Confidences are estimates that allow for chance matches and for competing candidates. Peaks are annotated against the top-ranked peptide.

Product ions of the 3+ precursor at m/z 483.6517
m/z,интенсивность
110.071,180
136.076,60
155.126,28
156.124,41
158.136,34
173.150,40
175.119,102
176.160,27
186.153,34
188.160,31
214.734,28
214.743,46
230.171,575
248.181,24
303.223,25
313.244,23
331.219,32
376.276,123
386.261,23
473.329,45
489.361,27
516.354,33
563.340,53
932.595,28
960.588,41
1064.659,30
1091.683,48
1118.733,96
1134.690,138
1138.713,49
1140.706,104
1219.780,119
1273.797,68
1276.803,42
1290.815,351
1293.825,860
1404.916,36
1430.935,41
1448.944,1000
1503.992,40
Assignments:
  376.276 y1
  489.361 y2
  516.354 y5 2+
  1118.733 y6
  331.219 b1
  960.588 b5
  303.223 a1
  932.595 a5
  1448.944 parent
  230.171 tag ion
Proposed peptides:
1) (+229.16)-TSGQK(+229.16)IK(+229.16): 0.90
Monoisotopic mass: 1447.9331 Da | Error: +0.1 ppm | Share of listed intensity explained: 42% | Protein: UDP-glucose:glycoprotein glucosyltransferase 1 (UGGT1, Q9NYU2) | Protein positions: 924-930 | Protein's organism: Homo sapiens | Neutral mass: 1447.933 Da | Residues the ladder does not order: G3-K5

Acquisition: The sample originates from Homo sapiens. Experimental condition: strain: iPSC line with NKX2-1 GFP and SFTPC tdTomato reporters; material: iPSC-derived alveolar epithelial type 2 cells; genotype: doxycycline-inducible KRAS G12D in AAVS1; extract: whole proteome; tmt mix: doxycycline vs vehicle. Digestion enzyme: trypsin. The instrument used was Q Exactive HF-X. Fragments with a clear isotope pattern were recalculated as singly charged ions.